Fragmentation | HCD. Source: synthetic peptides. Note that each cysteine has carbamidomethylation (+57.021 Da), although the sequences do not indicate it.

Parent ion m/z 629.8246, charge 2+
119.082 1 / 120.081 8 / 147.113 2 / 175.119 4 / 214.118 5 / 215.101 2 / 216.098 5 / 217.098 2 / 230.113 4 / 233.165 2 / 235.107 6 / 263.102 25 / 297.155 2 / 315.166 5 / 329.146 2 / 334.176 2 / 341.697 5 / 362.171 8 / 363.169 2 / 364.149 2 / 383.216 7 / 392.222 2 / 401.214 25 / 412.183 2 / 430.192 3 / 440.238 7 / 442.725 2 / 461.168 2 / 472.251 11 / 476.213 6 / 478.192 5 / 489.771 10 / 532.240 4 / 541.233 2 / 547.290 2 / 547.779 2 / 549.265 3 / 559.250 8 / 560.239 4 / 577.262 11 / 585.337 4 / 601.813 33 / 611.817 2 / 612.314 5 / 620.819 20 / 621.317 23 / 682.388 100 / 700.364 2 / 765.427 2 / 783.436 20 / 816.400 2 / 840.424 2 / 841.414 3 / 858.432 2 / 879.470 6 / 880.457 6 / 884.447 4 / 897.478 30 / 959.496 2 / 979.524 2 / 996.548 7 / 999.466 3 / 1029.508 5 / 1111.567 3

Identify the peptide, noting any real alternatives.
- FDVNTPLAPER (prob. 0.99)

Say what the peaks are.
| m/z | ion |
|---|---|
| 175.119 | y_1 |
| 401.214 | y_3 |
| 472.251 | y_4 |
| 585.337 | y_5 |
| 682.388 | y_6 |
| 341.697 | y_6²⁺ |
| 783.436 | y_7 |
| 392.222 | y_7²⁺ |
| 897.478 | y_8 |
| 996.548 | y_9 |
| 1111.567 | y_10 |
| 263.102 | b_2 |
| 362.171 | b_3 |
| 476.213 | b_4 |
| 577.262 | b_5 |
| 858.432 | b_8 |
| 765.427 | y_7-H2O |
| 383.216 | y_7-H2O²⁺ |
| 879.470 | y_8-H2O |
| 880.457 | y_8-NH3 |
| 440.238 | y_8-H2O²⁺ |
| 979.524 | y_9-NH3 |
| 489.771 | y_9-H2O²⁺ |
| 547.290 | y_10-H2O²⁺ |
| 547.779 | y_10-NH3²⁺ |
| 559.250 | b_5-H2O |
| 560.239 | b_5-NH3 |
| 840.424 | b_8-H2O |
| 841.414 | b_8-NH3 |
| 235.107 | a_2 |
| 334.176 | a_3 |
| 549.265 | a_5 |
| 620.819 | p-H2O²⁺ |
| 621.317 | p-NH3²⁺ |
| 214.118 | int. VN |
| 215.101 | int. DV |
| 216.098 | int. NT |
| 297.155 | int. VNT-H2O |
| 315.166 | int. VNT |
| 329.146 | int. DVN |
| 430.192 | int. DVNT |
| 120.081 | immonium F |

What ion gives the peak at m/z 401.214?
m/z 401.214, ion y_3, the last 3 residues (PER), charge 1+.

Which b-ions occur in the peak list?
b2, b3, b4, b5 and b8.

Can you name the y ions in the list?
y1, y3, y4, y5, y6, y7, y8, y9 and y10.

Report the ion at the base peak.
The ion y_6 gives the peak at m/z 682.388; it corresponds to the last 6 residues (PLAPER), charge 1+.